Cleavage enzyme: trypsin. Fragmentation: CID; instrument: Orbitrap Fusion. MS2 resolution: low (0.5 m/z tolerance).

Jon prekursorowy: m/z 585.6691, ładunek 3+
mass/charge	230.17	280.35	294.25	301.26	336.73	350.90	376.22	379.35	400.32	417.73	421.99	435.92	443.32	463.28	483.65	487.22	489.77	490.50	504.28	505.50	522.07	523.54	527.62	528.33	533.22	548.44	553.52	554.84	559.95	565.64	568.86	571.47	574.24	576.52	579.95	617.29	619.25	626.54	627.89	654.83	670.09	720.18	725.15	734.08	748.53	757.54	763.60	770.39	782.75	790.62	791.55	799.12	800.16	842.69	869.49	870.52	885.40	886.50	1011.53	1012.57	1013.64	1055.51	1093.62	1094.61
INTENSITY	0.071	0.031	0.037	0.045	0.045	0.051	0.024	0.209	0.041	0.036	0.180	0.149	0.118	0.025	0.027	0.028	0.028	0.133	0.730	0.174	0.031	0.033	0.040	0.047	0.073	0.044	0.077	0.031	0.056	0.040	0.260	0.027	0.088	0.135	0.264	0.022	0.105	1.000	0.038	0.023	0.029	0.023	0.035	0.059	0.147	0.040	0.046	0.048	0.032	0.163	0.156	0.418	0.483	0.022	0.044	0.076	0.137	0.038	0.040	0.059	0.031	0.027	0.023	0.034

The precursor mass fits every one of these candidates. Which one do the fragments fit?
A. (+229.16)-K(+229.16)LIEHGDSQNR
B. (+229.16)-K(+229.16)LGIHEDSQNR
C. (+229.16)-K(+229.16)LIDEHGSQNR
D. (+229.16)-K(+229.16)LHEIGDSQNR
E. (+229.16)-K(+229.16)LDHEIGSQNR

(+229.16)-K(+229.16)LGIHEDSQNR (B). Matches among the b and y ions: 11 for A, 18 for B, 9 for C, 12 for D and 9 for E.

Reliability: high
Annotation: 504.28 (y4) | 619.25 (y5 +D) | 748.53 (y6 +E) | 885.40 (y7 +H) | 443.32 (y7²⁺) | 1055.51 (y9 +GI) | 528.33 (y9²⁺) | 294.25 (b1²⁺ +(+229.16)-K(+229.16)) | 757.54 (b3 +LG) | 379.35 (b3²⁺) | 435.92 (b4²⁺ +I) | 568.86 (b6²⁺ +HE) | 626.54 (b7²⁺ +D) | 670.09 (b8²⁺ +S) | 734.08 (b9²⁺ +Q) | 487.22 (y4-NH3) | 579.95 (precursor-H2O³⁺) | 886.50 (y7 isotope)